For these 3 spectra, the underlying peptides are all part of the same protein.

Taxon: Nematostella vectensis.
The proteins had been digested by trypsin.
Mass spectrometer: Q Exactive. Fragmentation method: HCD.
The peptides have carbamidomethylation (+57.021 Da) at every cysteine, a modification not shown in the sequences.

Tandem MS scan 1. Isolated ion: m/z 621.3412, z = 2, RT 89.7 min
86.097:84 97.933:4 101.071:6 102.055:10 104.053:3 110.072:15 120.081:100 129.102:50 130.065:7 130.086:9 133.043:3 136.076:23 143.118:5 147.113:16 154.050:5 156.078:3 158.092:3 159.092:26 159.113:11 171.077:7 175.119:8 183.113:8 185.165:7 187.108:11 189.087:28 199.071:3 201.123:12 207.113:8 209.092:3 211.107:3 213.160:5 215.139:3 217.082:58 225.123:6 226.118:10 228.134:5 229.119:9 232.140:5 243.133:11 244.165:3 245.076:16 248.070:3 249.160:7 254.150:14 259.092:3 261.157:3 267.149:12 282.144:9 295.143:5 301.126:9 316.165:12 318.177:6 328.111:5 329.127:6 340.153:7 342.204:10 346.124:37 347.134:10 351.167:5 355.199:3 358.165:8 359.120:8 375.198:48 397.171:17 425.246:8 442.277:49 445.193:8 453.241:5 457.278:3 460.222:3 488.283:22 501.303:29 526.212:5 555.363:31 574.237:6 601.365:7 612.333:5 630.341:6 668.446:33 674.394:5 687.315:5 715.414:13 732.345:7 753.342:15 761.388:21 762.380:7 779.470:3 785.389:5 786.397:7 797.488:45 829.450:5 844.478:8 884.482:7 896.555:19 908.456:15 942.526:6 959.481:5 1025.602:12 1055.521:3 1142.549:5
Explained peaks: 86.097: immonium L/I, 102.055: immonium E, 158.092: y1-NH3, 175.119: y1, 189.087: a2, 199.071: b2-H2O, 217.082: b2, 232.140: y2, 328.111: b3-H2O, 342.204: internal VEI, 346.124: b3, 425.246: y4-NH3, 442.277: y4, 445.193: b4, 555.363: y5, 574.237: b5, 612.333: p-H2O++, 668.446: y6, 687.315: b6, 779.470: y7-H2O, 797.488: y7, 896.555: y8, 1025.602: y9
Call: SEEVEILPLGR
Probability: 99%

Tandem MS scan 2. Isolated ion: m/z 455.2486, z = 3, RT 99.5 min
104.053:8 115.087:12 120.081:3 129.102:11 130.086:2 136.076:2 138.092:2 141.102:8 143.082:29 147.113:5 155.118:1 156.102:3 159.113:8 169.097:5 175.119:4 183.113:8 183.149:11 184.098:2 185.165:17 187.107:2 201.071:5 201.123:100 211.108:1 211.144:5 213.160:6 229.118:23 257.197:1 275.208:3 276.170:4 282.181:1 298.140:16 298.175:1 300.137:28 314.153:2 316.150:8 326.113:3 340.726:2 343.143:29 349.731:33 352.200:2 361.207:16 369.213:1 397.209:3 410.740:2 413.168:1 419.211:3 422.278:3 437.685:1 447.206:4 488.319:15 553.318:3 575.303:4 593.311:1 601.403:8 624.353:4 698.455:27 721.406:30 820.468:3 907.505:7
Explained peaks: 104.053: immonium M, 120.081: immonium F, 129.102: y1-H2O, 130.086: y1-NH3, 147.113: y1, 201.123: a2, 211.108: b2-H2O, 229.118: b2, 257.197: y2-H2O, 275.208: y2, 300.137: internal PAM, 316.150: a3, 361.207: y6++, 410.740: y7++, 422.278: y3, 447.206: internal PAMF, 553.318: y4, 575.303: internal PAMFK, 624.353: y5, 721.406: y6, 820.468: y7, 907.505: y8
Call: DLDLSVPAMFKK
Probability: 99%

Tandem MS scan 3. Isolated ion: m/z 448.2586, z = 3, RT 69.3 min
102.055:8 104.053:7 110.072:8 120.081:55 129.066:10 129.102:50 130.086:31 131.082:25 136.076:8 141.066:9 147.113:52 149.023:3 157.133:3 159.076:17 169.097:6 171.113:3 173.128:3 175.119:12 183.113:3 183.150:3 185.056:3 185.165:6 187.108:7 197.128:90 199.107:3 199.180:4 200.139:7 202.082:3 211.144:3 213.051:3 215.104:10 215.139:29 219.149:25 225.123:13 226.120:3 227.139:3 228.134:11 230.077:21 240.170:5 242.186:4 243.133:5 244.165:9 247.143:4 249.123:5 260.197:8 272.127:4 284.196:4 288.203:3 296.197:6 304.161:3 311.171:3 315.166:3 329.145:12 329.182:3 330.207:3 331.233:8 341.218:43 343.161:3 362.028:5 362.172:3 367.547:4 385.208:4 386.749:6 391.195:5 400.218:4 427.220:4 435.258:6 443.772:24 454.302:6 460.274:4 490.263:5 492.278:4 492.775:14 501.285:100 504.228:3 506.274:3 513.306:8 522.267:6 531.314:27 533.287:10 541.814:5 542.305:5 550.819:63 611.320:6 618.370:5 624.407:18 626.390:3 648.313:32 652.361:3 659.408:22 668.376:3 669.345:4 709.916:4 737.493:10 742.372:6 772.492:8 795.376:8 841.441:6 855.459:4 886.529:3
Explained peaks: 102.055: a1, 129.102: y1-H2O, 130.086: y1-NH3, 147.113: y1, 215.139: a2, 225.123: b2-H2O, 242.186: y2-H2O, 243.133: b2, 260.197: y2, 311.171: internal KAE-H2O, 329.145: internal VDN, 329.182: internal KAE, 330.207: y6++, 331.233: y3, 343.161: internal DNL, 367.547: y10+++, 385.208: internal AEAI, 386.749: y7++, 400.218: internal KAEA, 435.258: y8-NH3++, 443.772: y8++, 460.274: y4, 492.278: y9-H2O++, 492.775: y9-NH3++, 501.285: y9++, 513.306: y5-H2O, 531.314: y5, 533.287: b10-H2O++, 541.814: y10-H2O++, 542.305: y10-NH3++, 550.819: y10++, 659.408: y6, 772.492: y7, 886.529: y8
Call: ELVDNLKAEAIK
Probability: 99%

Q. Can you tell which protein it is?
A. Leucine-rich repeat-containing protein 47 (NEMVEDRAFT_v1g203816, A7RY02).

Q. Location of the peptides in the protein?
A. DLDLSVPAMFKK (303-314), SEEVEILPLGR (354-364), ELVDNLKAEAIK (372-383).

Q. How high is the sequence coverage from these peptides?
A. Residue count: 35 covered of 522 total (7%).